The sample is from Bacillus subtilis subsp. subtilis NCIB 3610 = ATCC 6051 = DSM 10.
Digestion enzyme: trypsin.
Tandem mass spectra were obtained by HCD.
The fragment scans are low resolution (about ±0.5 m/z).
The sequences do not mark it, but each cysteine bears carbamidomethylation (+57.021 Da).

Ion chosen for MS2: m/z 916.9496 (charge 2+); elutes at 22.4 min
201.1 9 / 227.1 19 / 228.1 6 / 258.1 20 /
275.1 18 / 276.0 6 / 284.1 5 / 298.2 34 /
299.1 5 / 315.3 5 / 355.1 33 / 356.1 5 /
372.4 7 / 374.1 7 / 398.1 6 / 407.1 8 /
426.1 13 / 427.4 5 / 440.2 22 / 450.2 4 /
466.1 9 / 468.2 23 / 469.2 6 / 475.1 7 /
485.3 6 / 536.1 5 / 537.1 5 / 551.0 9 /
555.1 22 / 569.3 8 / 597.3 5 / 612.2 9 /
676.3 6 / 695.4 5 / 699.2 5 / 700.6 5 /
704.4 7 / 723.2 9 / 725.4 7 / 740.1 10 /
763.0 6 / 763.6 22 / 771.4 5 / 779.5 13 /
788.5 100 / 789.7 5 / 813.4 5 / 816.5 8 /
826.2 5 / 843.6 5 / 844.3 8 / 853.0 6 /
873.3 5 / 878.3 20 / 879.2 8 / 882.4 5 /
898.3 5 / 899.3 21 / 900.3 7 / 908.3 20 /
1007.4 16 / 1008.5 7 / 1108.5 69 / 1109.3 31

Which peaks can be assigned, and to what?
258.1 [b3 or y2-NH3], 275.1 [y2], 355.1 [b4], 374.1 [y3], 398.1 [a5], 426.1 [b5], 537.1 [b6-H2O], 555.1 [b6 or y10++], 612.2 [b7], 676.3 [y6], 704.4 [y13++], 725.4 [b8], 740.1 [y14++], 779.5 [y15-H2O++], 788.5 [y15++], 826.2 [b9], 853.0 [y16++], 878.3 [y8], 879.2 [y8 isotope], 1007.4 [y9], 1008.5 [y9 isotope], 1108.5 [y10], 1109.3 [y10 isotope]

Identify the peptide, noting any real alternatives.
GAEPAEGITEDSSNTVKK
Estimated confidence: 99%
Not ruled out: none close